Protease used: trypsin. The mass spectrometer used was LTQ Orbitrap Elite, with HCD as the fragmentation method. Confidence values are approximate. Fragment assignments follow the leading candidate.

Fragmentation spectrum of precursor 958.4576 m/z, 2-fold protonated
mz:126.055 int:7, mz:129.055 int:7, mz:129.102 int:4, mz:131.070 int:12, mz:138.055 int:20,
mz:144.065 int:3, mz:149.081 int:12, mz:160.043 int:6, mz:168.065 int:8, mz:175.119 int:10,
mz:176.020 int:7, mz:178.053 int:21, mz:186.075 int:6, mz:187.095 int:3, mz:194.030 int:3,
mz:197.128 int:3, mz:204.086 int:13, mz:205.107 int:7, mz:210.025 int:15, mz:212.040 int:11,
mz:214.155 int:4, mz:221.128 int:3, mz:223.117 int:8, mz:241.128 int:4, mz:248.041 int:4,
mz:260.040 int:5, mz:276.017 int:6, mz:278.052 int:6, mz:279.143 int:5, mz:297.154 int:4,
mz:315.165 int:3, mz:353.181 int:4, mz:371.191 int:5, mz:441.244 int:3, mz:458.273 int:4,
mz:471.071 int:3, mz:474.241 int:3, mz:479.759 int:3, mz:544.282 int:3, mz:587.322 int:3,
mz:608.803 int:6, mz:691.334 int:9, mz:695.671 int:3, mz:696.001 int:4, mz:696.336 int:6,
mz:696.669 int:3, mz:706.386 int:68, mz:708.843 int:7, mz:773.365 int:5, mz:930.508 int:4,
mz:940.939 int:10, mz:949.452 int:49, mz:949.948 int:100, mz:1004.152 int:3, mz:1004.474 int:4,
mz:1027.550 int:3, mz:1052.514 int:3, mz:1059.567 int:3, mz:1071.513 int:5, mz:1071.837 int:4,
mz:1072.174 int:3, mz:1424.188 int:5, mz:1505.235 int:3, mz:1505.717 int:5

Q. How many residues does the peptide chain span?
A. It contains 16 residues.

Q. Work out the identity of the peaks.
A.
175.119,y1
474.241,y4
587.322,y5
479.759,y8²⁺
544.282,y9²⁺
608.803,y10²⁺
708.843,y12²⁺
773.365,y13²⁺
371.191,b3
353.181,b3-H2O
214.155,a2
949.452,precursor-H2O²⁺
949.948,precursor-NH3²⁺

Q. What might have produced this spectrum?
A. QLEEAEEESQRINANR 0.99

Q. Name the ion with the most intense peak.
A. m/z 949.948 represents precursor-NH3²⁺, namely the whole peptide after loss of ammonia.